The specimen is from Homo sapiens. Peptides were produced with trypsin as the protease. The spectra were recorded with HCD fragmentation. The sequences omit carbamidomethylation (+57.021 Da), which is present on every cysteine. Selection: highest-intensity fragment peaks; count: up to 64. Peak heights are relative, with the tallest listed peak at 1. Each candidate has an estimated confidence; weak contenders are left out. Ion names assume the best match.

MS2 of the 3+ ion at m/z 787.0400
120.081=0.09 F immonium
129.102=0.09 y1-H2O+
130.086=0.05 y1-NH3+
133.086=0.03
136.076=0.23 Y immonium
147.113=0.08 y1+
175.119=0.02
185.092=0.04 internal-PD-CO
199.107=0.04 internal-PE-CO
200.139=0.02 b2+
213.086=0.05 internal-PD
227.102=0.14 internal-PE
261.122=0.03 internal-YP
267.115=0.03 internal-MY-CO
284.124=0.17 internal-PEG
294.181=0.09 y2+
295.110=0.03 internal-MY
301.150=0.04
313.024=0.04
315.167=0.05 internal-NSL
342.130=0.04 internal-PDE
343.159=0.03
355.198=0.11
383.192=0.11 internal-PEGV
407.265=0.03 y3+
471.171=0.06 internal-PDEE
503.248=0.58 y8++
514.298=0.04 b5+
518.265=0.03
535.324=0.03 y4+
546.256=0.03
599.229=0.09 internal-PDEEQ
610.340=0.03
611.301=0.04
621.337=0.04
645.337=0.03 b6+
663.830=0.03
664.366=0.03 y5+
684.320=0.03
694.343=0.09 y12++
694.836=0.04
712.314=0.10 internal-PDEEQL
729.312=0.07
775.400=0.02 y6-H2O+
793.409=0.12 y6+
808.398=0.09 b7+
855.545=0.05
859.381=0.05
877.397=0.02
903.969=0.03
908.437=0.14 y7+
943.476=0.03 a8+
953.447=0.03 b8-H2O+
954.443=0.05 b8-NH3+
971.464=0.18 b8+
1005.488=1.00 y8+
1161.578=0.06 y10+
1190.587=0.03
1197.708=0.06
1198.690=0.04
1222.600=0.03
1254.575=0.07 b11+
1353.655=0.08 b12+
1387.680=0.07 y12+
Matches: {"AKNSLMYYPEGVPDEEQLFK picked at isotope +1": "90%"}
PTMs: none
Calculated mass: 2357.1249 Da
Intensity explained: 82%
Bond coverage: 15 of 19
Protein: Splicing factor ESS-2 homolog (ESS2, Q96DF8)
Location: 220-239